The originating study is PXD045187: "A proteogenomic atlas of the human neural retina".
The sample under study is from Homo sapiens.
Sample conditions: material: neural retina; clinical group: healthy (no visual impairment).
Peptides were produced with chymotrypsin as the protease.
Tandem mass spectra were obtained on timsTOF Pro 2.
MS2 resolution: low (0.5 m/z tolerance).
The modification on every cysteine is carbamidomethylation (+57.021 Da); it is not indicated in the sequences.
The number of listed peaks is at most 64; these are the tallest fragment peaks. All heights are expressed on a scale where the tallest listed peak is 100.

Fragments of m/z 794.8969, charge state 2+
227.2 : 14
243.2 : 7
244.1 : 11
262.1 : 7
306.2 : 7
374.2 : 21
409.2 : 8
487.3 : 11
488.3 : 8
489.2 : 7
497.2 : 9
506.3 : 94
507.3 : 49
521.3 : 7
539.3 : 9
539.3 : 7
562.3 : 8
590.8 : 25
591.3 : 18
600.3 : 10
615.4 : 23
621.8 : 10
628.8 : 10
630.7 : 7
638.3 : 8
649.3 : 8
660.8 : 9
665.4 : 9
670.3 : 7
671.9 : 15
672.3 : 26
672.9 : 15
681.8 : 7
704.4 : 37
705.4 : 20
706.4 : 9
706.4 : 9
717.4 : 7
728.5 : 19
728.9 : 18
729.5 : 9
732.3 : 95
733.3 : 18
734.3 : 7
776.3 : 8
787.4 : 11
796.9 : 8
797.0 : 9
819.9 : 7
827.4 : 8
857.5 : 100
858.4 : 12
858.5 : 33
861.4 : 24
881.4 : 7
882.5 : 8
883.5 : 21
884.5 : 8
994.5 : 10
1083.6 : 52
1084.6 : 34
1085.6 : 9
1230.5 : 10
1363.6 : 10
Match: ILMEKIEPEPFEN [0.99]
Calculated mass: 1587.7854 Da; Error: -3.9 ppm; Bonds covered: 9 of 12
Peak labels: y2+ at 262.1, y3+ at 409.2, y4+ at 506.3, y6+ at 732.3, y7+ at 861.4, y11++ at 681.8, b2+ at 227.2, b4+ at 487.3, b5+ at 615.4, b6+ at 728.5, b7+ at 857.5, b9+ at 1083.6, b10++ at 590.8, b12++ at 728.9, y2-H2O+ at 244.1, y11-H2O++ at 672.9, y6+ iso1 at 733.3, b7+ iso1 at 858.4, b9+ iso1 at 1084.6